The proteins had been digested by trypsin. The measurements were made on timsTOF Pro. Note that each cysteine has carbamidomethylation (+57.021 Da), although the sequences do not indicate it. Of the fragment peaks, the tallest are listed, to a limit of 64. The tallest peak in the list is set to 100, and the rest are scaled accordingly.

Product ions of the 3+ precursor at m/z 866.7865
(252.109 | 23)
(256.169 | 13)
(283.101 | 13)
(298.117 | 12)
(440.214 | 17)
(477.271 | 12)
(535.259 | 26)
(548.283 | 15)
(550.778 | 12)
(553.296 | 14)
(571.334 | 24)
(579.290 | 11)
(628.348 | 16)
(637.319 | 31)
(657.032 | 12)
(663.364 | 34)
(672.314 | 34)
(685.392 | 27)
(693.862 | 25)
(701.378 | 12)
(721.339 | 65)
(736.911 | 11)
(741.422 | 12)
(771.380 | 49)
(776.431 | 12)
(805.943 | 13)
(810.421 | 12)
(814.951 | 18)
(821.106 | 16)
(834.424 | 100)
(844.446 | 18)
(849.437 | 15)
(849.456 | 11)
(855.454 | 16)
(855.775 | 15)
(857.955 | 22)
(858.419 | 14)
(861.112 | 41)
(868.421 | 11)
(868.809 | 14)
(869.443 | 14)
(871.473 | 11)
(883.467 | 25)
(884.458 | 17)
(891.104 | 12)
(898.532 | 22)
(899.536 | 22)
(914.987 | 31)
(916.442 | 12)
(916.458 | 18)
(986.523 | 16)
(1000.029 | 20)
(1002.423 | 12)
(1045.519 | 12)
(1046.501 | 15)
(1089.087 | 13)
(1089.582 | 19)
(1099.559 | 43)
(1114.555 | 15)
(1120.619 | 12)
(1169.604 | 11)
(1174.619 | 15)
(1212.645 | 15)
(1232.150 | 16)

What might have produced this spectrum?
HNGINGQLPNLDLINTIVHLCDK - 0.99

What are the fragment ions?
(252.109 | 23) b2
(256.169 | 13) ?
(283.101 | 13) ?
(298.117 | 12) ?
(440.214 | 17) int. PNLD
(477.271 | 12) ?
(535.259 | 26) y4
(548.283 | 15) ?
(550.778 | 12) ?
(553.296 | 14) int. PNLDL
(571.334 | 24) ?
(579.290 | 11) ?
(628.348 | 16) ?
(637.319 | 31) b12++
(657.032 | 12) ?
(663.364 | 34) y11++
(672.314 | 34) y5
(685.392 | 27) ?
(693.862 | 25) b13++
(701.378 | 12) ?
(721.339 | 65) b7
(736.911 | 11) ?
(741.422 | 12) ?
(771.380 | 49) y6
(776.431 | 12) ?
(805.943 | 13) ?
(810.421 | 12) ?
(814.951 | 18) ?
(821.106 | 16) y22+++
(834.424 | 100) b8
(844.446 | 18) ?
(849.437 | 15) b16-NH3++
(849.456 | 11) ?
(855.454 | 16) ?
(855.775 | 15) ?
(857.955 | 22) b16++
(858.419 | 14) ?
(861.112 | 41) prec-NH3+++
(868.421 | 11) ?
(868.809 | 14) ?
(869.443 | 14) ?
(871.473 | 11) ?
(883.467 | 25) ?
(884.458 | 17) y7
(891.104 | 12) ?
(898.532 | 22) ?
(899.536 | 22) ?
(914.987 | 31) ?
(916.442 | 12) ?
(916.458 | 18) ?
(986.523 | 16) ?
(1000.029 | 20) ?
(1002.423 | 12) ?
(1045.519 | 12) b10
(1046.501 | 15) ?
(1089.087 | 13) b20++
(1089.582 | 19) b20++ 13C
(1099.559 | 43) y9
(1114.555 | 15) ?
(1120.619 | 12) ?
(1169.604 | 11) ?
(1174.619 | 15) ?
(1212.645 | 15) y10
(1232.150 | 16) ?